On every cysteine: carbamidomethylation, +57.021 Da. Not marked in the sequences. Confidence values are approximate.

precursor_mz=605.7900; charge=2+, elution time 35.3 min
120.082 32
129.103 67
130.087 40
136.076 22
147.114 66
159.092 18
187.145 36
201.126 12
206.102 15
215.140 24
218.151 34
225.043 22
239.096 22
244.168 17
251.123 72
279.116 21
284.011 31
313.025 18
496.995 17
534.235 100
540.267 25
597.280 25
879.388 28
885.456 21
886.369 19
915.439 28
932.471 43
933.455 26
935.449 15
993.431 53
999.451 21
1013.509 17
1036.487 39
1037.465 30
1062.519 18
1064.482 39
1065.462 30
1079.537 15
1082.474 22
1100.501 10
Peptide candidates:
  MFWREENAK | secure
Monoisotopic mass: 1209.5601 Da
Error: +4.4 ppm
Protein: Paraneoplastic antigen Ma1 (PNMA1, Q8ND90)
Protein positions: 54-62
Precursor neutral mass: 1209.565 Da
Assigned peaks: 251.12: a2+, 129.10: y1-H2O+, 147.11: y1+, 993.43: b7+, 932.47: y7+, 130.09: y1-NH3+, 1064.48: b8+, 218.15: y2+, 120.08: imm F, 915.44: y7-NH3+, 879.39: b6+, 597.28: p-NH3++, 540.27: y8++, 279.12: b2+, 159.09: imm W, 1062.52: y8-NH3+, 1079.54: y8+, 201.13: y2-NH3+

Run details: Taxon: Homo sapiens. Enzyme: trypsin. Tandem mass spectra were obtained by HCD.